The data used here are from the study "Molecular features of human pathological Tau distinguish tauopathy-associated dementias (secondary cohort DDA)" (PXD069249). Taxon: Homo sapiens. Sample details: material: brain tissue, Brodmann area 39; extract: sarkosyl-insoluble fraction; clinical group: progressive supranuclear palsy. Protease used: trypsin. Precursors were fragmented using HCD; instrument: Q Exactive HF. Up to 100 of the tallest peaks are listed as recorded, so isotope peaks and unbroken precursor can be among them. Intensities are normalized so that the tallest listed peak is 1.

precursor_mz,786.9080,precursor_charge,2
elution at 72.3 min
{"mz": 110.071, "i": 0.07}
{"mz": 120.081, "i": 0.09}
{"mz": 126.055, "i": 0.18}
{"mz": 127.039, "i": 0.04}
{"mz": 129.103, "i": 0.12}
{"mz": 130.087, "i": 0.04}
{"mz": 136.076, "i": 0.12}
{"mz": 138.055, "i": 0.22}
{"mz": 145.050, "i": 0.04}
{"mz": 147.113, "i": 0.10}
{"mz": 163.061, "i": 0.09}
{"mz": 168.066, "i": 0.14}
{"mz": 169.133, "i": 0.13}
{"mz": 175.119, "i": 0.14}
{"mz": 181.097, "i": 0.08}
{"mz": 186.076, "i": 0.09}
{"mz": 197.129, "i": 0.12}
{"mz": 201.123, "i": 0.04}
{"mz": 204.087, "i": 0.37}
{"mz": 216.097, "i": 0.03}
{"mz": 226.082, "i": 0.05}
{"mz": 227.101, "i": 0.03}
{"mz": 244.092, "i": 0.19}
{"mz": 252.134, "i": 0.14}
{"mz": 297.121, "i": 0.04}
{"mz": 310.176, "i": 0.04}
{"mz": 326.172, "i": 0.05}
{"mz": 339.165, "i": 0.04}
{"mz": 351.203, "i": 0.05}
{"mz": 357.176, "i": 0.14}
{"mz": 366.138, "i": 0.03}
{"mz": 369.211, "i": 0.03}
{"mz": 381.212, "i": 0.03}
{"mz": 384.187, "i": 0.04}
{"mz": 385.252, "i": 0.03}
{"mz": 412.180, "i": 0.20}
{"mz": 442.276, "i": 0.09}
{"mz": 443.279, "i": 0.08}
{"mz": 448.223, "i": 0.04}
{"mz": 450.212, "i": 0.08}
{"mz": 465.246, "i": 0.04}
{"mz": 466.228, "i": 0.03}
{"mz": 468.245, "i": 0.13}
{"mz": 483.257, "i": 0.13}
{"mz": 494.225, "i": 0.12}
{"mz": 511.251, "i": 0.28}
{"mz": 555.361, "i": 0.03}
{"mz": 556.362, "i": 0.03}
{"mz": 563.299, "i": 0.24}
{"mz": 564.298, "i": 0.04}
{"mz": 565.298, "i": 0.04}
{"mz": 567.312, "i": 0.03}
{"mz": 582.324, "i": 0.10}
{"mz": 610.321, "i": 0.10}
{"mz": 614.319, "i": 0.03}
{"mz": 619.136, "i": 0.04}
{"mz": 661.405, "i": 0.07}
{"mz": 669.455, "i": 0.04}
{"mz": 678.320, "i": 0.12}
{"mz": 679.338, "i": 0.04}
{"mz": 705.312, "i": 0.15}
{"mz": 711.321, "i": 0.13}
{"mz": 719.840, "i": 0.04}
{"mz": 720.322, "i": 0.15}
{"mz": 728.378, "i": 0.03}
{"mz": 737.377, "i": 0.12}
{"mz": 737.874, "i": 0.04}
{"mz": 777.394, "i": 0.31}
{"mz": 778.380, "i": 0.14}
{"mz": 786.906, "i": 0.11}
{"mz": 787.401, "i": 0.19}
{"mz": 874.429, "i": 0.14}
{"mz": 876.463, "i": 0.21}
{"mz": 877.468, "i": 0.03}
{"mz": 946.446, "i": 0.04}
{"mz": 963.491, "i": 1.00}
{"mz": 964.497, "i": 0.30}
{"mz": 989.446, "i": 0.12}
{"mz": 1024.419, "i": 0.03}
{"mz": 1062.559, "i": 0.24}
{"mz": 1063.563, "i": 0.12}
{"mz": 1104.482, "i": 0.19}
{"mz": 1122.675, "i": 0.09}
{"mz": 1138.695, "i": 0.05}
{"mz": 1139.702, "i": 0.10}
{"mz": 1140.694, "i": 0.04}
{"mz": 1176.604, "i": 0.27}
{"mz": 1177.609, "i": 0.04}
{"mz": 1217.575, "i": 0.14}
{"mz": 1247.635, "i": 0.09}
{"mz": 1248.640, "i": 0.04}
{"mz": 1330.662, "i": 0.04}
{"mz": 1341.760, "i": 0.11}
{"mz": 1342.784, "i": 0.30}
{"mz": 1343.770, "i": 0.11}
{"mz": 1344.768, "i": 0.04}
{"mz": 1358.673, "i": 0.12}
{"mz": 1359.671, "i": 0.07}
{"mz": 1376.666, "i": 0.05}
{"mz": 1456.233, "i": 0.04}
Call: VPT[Formyl]ANVSVVDLTC[Propionamide]R
Confidence: probable, 90%
Modifications: formylation on T3 and propionamide on C13
Calculated mass: 1571.7977 Da
Matched intensity: 50%
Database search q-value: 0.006
Identified fragments:
175.119 → y1
450.212 → y3
563.299 → y4
678.320 → y5
777.394 → y6
876.463 → y7
963.491 → y8
1062.559 → y9
1176.604 → y10
1247.635 → y11
1376.666 → y12
737.377 → y13^2
197.129 → b2
326.172 → b3
511.251 → b5
610.321 → b6
1358.673 → y12-H2O
728.378 → y13-H2O^2
494.225 → b5-NH3
679.338 → b7-H2O
169.133 → a2
483.257 → a5
582.324 → a6
778.380 → p-NH3^2
786.906 → p^2
412.180 → internal PT[Formyl]AN
564.298 → y4 M+1
737.874 → y13^2 M+1
787.401 → p^2 M+1
877.468 → y7 M+1
964.497 → y8 M+1
1063.563 → y9 M+1
1177.609 → y10 M+1
1248.640 → y11 M+1
1359.671 → y12-H2O M+1